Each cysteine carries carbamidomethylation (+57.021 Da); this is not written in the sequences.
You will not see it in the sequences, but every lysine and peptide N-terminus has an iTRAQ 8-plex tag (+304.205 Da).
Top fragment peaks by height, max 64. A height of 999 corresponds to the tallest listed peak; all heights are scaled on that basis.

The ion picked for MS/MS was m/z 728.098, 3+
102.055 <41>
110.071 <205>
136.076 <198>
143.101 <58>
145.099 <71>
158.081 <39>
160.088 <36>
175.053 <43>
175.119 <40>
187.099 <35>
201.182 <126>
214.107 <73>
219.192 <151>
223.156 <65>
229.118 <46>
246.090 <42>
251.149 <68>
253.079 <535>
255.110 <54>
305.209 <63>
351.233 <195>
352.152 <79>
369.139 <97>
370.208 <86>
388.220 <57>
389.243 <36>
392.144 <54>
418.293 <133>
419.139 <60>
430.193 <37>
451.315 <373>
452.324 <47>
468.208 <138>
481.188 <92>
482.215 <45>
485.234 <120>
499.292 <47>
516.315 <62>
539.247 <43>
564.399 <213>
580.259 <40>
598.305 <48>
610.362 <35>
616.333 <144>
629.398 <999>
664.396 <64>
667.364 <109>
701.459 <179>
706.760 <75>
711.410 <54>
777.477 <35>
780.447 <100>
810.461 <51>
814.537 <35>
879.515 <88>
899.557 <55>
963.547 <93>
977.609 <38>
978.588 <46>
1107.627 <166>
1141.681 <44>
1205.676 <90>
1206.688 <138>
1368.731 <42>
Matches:
* LM[Oxidation]VLADLEYIHIK	99%
Modifications: oxidation on M2
Cleavages seen: 9 of 12
Protein match: Putative basement membrane-specific heparan sulfate proteoglycan core protein isoform X11 (C7M84_005268, A0A3R7SUV3)
Protein's organism: Penaeus vannamei
Observed mass: 2181.272 Da
Peptide ends: one end was not made by the enzyme
Marked peaks: 451.315 (y(1)); 564.399 (y(2)); 110.071 (H immonium); 136.076 (Y immonium); 351.233 (y(3)^2+); 701.459 (y(3)); 418.293 (b(1)); 963.547 (b(6)); 1205.676 (b(8)); 706.760 (p-CH4SO^3+); 664.396 (b(3)); 305.209 (cleaved tag); 1368.731 (b(9)); 102.055 (E immonium); 977.609 (y(5)); 814.537 (y(4)); 777.477 (b(4)); 610.362 (y(7)^2+)

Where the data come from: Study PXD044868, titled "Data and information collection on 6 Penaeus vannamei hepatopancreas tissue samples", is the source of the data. The origin of the sample is Penaeus vannamei. Recorded for this sample: material: hepatopancreas; treatment: white spot syndrome virus infection; time: 12 h post infection. The peptides come from proteins digested with trypsin. Instrument of acquisition: Q Exactive HF.